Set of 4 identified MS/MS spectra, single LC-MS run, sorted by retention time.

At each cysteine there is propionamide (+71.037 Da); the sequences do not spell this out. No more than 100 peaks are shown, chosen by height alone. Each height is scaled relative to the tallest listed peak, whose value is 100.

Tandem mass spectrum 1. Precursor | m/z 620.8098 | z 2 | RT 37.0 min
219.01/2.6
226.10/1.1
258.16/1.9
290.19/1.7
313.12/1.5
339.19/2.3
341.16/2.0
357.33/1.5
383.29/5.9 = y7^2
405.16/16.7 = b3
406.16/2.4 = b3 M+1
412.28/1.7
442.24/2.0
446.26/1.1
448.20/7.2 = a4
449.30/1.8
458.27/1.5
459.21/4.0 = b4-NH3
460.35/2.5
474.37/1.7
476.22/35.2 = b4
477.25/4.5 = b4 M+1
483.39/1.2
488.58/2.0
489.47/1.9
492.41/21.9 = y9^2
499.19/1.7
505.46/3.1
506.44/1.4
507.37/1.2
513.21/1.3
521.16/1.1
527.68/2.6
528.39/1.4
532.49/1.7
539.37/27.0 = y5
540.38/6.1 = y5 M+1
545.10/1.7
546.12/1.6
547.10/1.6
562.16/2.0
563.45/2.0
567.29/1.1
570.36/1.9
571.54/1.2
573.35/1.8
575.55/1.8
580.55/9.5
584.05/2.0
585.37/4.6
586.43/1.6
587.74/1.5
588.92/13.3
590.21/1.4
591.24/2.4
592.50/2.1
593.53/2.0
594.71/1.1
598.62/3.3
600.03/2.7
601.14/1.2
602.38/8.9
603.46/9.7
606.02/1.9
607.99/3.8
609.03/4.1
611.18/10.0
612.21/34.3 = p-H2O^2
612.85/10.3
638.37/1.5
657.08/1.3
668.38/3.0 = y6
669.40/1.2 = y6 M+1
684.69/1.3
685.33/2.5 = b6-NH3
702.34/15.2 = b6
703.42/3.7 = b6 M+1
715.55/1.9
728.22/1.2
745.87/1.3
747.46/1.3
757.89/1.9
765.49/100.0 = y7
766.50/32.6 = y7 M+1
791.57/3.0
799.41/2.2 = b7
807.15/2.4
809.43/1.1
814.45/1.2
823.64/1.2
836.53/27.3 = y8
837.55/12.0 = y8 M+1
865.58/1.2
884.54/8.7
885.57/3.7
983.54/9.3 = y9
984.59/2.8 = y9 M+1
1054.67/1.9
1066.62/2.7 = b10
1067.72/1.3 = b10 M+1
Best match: WAM(+15.99)APEPPGIR, 0.99
Share of listed intensity explained: 66%
Bond coverage: 7 of 10
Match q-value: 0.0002

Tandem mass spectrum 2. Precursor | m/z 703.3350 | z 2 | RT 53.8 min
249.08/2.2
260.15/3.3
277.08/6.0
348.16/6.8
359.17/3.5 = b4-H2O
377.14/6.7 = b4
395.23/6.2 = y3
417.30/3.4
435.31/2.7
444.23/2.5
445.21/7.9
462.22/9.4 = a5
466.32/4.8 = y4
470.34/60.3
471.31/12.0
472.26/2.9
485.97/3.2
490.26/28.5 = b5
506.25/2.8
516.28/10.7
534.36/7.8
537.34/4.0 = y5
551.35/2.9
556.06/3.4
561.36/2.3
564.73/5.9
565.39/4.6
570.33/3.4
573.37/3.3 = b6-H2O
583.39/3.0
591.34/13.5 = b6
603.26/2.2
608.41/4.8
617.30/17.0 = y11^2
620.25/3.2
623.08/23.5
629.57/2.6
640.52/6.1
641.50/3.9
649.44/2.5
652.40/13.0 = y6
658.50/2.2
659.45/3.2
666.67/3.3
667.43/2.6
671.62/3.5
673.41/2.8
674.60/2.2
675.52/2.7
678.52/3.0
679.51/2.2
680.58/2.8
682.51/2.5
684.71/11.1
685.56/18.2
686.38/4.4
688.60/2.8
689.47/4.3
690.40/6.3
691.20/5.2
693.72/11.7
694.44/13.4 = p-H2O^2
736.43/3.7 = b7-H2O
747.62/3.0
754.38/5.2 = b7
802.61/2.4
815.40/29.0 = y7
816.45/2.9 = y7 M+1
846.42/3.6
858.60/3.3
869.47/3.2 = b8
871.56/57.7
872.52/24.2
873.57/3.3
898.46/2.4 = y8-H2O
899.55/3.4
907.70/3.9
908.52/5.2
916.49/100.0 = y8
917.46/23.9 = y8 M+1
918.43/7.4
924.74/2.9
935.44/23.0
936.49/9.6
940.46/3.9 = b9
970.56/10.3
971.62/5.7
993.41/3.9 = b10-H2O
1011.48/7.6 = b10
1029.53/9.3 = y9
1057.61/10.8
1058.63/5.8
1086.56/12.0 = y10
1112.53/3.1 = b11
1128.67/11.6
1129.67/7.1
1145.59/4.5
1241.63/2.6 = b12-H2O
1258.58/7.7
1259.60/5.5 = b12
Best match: GDFGITYDAATFK, 0.99
Share of listed intensity explained: 40%
Bond coverage: 11 of 12
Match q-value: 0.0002

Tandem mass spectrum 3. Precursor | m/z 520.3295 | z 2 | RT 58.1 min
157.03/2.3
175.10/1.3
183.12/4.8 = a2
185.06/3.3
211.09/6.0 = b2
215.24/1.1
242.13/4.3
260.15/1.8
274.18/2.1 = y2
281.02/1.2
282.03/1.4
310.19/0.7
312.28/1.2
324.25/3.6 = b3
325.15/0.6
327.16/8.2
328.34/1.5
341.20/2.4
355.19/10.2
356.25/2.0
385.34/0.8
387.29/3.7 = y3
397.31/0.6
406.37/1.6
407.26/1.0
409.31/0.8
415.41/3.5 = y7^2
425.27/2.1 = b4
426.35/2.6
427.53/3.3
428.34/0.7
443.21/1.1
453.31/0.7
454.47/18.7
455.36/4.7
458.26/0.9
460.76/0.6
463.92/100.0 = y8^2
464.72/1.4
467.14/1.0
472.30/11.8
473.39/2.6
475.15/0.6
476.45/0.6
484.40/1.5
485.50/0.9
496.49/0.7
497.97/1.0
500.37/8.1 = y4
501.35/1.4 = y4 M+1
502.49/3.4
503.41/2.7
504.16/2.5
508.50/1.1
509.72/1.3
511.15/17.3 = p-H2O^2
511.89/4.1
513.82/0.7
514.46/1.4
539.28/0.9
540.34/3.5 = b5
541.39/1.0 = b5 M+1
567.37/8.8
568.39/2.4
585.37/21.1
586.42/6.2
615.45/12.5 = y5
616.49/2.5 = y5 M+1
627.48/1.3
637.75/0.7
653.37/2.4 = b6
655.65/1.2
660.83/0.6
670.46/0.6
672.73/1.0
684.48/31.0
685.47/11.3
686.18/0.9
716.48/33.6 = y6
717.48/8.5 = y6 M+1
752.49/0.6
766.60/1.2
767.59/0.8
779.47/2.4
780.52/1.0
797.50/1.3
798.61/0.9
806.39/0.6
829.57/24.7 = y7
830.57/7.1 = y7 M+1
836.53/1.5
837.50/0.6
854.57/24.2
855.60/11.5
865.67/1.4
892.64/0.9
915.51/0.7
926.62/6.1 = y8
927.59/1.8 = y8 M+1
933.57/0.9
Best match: LPITDILVR, 0.99
Share of listed intensity explained: 50%
Bond coverage: 7 of 8
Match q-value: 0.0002

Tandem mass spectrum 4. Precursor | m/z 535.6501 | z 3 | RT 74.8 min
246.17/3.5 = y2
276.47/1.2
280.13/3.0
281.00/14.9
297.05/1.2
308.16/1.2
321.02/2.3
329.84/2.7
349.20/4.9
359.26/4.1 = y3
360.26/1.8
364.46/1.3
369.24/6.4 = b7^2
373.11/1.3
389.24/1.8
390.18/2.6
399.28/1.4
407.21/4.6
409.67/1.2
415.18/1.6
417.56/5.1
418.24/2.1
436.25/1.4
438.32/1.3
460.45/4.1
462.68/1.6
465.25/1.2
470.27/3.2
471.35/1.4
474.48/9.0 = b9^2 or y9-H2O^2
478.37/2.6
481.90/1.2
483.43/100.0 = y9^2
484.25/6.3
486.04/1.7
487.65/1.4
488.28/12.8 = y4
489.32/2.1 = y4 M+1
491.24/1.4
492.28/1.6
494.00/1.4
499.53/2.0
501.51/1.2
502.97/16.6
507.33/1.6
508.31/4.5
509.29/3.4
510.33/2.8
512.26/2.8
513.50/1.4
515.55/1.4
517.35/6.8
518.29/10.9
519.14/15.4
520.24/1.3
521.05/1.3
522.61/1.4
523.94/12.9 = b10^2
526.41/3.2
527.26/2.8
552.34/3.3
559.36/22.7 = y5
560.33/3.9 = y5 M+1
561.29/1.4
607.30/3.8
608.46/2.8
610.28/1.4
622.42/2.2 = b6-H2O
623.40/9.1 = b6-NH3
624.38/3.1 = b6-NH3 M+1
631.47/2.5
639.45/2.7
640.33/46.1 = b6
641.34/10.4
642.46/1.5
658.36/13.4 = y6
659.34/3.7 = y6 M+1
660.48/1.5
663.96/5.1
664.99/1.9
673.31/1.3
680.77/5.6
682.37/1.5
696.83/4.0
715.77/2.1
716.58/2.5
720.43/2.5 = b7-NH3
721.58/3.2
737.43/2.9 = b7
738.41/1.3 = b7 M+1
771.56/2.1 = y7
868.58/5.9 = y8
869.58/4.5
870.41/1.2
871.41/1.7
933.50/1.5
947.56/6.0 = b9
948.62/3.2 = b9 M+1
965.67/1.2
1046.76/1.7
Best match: LQDLGLPPIVAELAR, 0.99
Share of listed intensity explained: 54%
Bond coverage: 8 of 14
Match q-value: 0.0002

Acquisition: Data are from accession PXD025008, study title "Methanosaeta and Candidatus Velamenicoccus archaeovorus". Recorded for this sample: run type: fraction series; organism: Methanosaeta and Candidatus Velamenicoccus archaeovorus (enrichment culture); material: cells; medium: methanogenic medium with limonene as carbon source; extract: 10 000 S pellet (10kS cells); fraction: gel slice 02. Proteins were cut into peptides with trypsin. The mass spectrometer used was LTQ Orbitrap Velos, with CID as the fragmentation method. Fragment m/z values are accurate only to about 0.5.